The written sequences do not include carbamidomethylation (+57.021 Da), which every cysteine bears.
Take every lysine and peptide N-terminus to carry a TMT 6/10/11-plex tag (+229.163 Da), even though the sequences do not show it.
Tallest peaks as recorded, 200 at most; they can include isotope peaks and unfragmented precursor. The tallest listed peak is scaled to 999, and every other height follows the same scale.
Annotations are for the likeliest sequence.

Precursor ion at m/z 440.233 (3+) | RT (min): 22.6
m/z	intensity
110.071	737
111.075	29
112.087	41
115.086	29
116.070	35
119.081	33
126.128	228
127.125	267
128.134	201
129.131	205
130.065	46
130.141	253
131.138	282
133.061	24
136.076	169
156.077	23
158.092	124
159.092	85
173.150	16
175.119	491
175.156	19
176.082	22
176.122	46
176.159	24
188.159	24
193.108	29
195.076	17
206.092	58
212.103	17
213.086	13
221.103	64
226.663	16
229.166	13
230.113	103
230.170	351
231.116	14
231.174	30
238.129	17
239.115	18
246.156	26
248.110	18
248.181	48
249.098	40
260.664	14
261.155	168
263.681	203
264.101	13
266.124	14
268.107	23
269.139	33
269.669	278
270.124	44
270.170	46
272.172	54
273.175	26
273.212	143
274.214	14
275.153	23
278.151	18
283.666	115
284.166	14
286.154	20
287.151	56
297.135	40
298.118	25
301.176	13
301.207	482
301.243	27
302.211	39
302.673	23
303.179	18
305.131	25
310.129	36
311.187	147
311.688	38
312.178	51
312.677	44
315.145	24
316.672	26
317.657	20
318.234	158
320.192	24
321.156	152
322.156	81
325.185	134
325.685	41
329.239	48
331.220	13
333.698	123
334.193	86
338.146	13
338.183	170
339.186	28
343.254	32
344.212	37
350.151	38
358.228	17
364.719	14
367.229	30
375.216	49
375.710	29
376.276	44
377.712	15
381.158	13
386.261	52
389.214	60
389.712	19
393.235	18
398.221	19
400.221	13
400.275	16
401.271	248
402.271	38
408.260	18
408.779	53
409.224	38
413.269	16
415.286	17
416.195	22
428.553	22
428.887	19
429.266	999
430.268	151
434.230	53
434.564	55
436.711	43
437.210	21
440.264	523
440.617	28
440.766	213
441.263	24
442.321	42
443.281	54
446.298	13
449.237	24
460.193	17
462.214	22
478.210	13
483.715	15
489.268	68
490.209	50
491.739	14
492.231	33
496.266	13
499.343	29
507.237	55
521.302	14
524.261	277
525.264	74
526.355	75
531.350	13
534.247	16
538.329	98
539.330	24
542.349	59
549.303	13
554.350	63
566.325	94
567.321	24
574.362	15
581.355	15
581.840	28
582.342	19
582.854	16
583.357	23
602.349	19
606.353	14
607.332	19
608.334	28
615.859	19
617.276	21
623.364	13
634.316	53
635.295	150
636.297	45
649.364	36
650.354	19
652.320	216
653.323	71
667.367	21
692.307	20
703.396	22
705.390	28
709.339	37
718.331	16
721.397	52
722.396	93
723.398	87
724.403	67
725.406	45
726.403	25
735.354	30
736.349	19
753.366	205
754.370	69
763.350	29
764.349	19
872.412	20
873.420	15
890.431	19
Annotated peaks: 110.071 imm(H); 111.075 imm(H) 13C; 112.087 imm(R-17); 126.128 reporter ion; 127.125 reporter ion; 128.134 reporter ion; 129.131 reporter ion; 130.141 reporter ion; 131.138 reporter ion; 136.076 imm(Y); 158.092 y1-17; 159.092 imm(W); 175.119 y1; 176.122 y1 13C; 212.103 TQ-18 internal; 221.103 HT-18 internal; 230.113 TQ internal; 230.170 cleaved tag; 231.116 TQ internal 13C; 231.174 cleaved tag 13C; 238.129 QH-28 internal; 239.115 HT internal; 266.124 QH internal; 273.212 a1; 274.214 a1 13C; 275.153 b3-17^2+; 283.666 b3^2+; 284.166 b3^2+ 13C; 287.151 QW-28 internal; 301.207 b1; 302.211 b1 13C; 315.145 QW internal; 321.156 y2-17; 322.156 WY-28 internal; 325.185 b4-18^2+; 325.685 b4-18^2+ 13C; 334.193 b4^2+; 338.183 y2; 339.186 y2 13C; 350.151 WY internal; 389.214 b5-18^2+; 389.712 b5-18^2+ 13C; 398.221 b5^2+; 401.271 a2; 402.271 a2 13C; 416.195 TQW internal; 429.266 b2; 430.268 b2 13C; 434.230 precursor-18^3+; 434.564 precursor-18^3+ 13C; 436.711 y6-18^2+; 437.210 y6-18^2+ 13C; 478.210 QWY internal; 507.237 y3-17; 524.261 y3; 525.264 y3 13C; 538.329 a3; 539.330 a3 13C; 549.303 b3-17; 566.325 b3; 635.295 y4-17; 636.297 y4-17 13C; 649.364 b4-18; 652.320 y4; 653.323 y4 13C; 667.367 b4; 735.354 y5-18; 753.366 y5; 754.370 y5 13C; 872.412 y6-18; 873.420 y6-18 13C; 890.431 y6
Peptide call: AQHTQWYR, very strong
Mods: only the fixed ones; Formula: C57[13C]4H88N17[15N]O15; Matched intensity: 62%; Bond coverage: 7 of 7; Protein's organism: Mus musculus; Observed mass: 1317.677 Da

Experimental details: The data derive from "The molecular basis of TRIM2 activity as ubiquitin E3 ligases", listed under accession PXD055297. The study covers Homo sapiens and Mus musculus. The protein sample was treated with trypsin for digestion. Fragmentation mode: HCD.